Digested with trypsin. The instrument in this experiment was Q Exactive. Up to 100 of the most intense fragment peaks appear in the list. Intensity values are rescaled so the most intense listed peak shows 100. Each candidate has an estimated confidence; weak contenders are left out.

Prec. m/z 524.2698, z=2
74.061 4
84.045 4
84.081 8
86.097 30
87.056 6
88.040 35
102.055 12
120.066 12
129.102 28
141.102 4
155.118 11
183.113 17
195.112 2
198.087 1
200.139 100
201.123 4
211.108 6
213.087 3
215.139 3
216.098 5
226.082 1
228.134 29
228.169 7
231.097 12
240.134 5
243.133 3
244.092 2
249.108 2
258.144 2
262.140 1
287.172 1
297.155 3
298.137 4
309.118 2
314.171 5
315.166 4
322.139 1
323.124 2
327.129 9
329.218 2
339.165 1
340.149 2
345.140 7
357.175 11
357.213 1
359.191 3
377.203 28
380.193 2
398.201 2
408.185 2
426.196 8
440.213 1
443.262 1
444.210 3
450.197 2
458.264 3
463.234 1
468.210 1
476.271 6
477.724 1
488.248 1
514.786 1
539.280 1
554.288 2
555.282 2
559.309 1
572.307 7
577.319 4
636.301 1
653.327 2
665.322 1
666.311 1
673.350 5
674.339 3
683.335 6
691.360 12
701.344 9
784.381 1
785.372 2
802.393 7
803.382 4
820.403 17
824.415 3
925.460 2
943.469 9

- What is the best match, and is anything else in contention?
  {"NLENTVKET": "99%"}

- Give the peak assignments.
  y(1) (120.066); y(2) (249.108); y(3) (377.203); y(4) (476.271); y(5) (577.319); y(6) (691.360); y(7) (820.403); b(2) (228.134); b(3) (357.175); y(1)-H2O (102.055); y(2)-H2O (231.097); y(3)-H2O (359.191); y(4)-H2O (458.264); y(5)-H2O (559.309); y(6)-H2O (673.350); y(6)-NH3 (674.339); y(7)-H2O (802.393); y(7)-NH3 (803.382); b(2)-NH3 (211.108); b(3)-H2O (339.165); b(3)-NH3 (340.149); b(6)-H2O (653.327); a(1) (87.056); a(2) (200.139); int. TV-H2O (183.113); int. NT-H2O (198.087); int. TV (201.123); int. LE-CO (215.139); int. NT (216.098); int. EN-H2O (226.082); int. VK (228.169); int. KE-H2O (240.134); int. LE (243.133); int. EN (244.092); int. KE (258.144); int. NTV-H2O (297.155); int. NTV (315.166); int. ENT-H2O (327.129); int. TVK (329.218); int. ENT (345.140); int. VKE (357.213); int. NTVK (443.262); int. ENTV (444.210); immonium T (74.061); immonium E-H2O (84.045); immonium K-NH3 (84.081); immonium L/I (86.097)